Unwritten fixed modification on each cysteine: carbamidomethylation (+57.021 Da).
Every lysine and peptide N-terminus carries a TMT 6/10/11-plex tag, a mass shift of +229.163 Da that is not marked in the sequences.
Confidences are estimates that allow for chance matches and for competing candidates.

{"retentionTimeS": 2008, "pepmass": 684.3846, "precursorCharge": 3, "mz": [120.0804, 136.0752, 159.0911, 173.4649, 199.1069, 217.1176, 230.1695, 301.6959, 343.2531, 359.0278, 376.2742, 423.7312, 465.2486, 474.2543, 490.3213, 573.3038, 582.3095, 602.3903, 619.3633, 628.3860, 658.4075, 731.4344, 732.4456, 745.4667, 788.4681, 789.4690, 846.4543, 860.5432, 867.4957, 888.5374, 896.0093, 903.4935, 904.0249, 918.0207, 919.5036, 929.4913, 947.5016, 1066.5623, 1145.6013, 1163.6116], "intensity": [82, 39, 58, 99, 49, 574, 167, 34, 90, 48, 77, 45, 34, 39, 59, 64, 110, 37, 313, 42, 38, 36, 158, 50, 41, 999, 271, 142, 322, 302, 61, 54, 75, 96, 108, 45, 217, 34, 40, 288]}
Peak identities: 217.1176 = y2, 1066.5623 = y7, 1163.6116 = y8, 582.3095 = y8²⁺, 343.2531 = b1, 490.3213 = b2, 619.3633 = b3, 732.4456 = b4, 789.4690 = b5, 888.5374 = b6, 745.4667 = b9²⁺, 867.4957 = b11²⁺, 918.0207 = b12²⁺, 199.1069 = y2-H2O, 1145.6013 = y8-H2O, 573.3038 = y8-H2O²⁺, 860.5432 = a6, 846.4543 = internal PFKED, 947.5016 = internal PFKEDT, 120.0804 = imm. F, 230.1695 = cleaved tag
What it could be:
1) LFELGVPFKEDTPT	0.99
Modifications: only the fixed ones
Chemical formula: C91[13C]8H153N17[15N]2O27
Theoretical neutral mass: 2050.1392 Da
Precursor mass error: -3.5 ppm
Matched intensity: 81%
Backbone bonds with an ion: 10 of 13
Protein: Peroxidase (CTHT_0054130, G0SBM7)
Residues: 334-347
Species: Chaetomium thermophilum
Observed mass: 2050.132 Da
Order not fixed by the main ion series: F8-K9, E10-D11, P13-T14

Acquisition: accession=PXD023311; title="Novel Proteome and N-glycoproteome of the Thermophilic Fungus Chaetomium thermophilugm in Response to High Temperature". Biological source: Thermochaetoides thermophila. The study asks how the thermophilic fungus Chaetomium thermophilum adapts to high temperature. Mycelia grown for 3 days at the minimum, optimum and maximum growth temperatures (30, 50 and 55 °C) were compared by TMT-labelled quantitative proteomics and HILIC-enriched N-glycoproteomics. Recorded for this sample: strain: CGMCC 3.17990; material: mycelium; medium: CCM medium; time: 3 days growth; temperature: 30, 50 and 55 °C mixed in one TMT set; fraction: 5. The proteins had been digested by trypsin. Instrument = Q Exactive Plus; fragmentation = HCD.